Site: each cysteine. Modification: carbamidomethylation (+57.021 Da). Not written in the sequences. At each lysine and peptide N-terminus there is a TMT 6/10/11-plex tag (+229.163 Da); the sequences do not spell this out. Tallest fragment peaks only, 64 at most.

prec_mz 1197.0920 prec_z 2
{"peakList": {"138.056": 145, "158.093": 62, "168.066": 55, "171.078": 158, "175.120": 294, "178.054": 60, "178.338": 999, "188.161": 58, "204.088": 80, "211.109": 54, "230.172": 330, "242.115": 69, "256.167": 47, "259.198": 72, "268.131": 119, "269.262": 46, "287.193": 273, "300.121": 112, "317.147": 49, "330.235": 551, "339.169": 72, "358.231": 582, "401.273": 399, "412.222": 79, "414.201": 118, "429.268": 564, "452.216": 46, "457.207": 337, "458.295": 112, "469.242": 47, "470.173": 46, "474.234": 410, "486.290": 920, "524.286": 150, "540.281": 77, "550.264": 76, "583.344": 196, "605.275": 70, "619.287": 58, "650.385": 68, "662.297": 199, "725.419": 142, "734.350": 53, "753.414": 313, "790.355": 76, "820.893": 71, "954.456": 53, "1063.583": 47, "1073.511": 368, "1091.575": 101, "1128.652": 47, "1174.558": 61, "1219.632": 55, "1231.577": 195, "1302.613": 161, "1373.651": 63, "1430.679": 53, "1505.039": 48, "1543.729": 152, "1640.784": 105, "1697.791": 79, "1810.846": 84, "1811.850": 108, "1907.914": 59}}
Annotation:
- y1-NH3, 158.09
- internal P(+15.99)G, 171.08
- y1, 175.12
- internal PP(+15.99), 211.11
- whole tag, 230.17
- internal P(+15.99)GA, 242.12
- a1, 259.20
- internal GPP(+15.99), 268.13
- b1, 287.19
- internal P(+15.99)GE, 300.12
- a2, 330.24
- internal AGPP(+15.99), 339.17
- b2, 358.23
- a3, 401.27
- internal P(+15.99)GLQ, 412.22
- b3, 429.27
- y4-NH3, 457.21
- a4, 458.30
- internal P(+15.99)GLQG, 469.24
- y4, 474.23
- b4, 486.29
- b5, 583.34
- y5, 605.28
- y6, 662.30
- a7, 725.42
- b7, 753.41
- y7, 790.36
- y17 2+, 820.89
- y20 2+, 954.46
- a11, 1063.58
- y10, 1073.51
- b11, 1091.58
- y11, 1174.56
- b13, 1219.63
- y12, 1231.58
- y13, 1302.61
- y14, 1373.65
- y15, 1430.68
- y16, 1543.73
- y17, 1640.78
- y18, 1697.79
- y19, 1810.85
- y19 13C, 1811.85
- y20, 1907.91
Proposed peptide: GAAGPP(+15.99)GPP(+15.99)GAAGTP(+15.99)GLQGMP(+15.99)GER
Confidence: moderate
Close rivals: n/a

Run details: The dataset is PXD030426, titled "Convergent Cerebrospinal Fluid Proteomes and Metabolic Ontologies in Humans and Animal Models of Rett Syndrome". Species in the dataset: Homo sapiens and Rattus norvegicus. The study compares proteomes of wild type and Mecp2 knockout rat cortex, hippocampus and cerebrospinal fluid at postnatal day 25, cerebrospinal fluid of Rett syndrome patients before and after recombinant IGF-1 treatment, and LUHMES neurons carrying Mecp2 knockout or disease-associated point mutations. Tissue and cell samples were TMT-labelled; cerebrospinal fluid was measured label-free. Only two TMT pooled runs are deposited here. Digestion: trypsin. Recorded with HCD fragmentation (instrument: Orbitrap Fusion Lumos).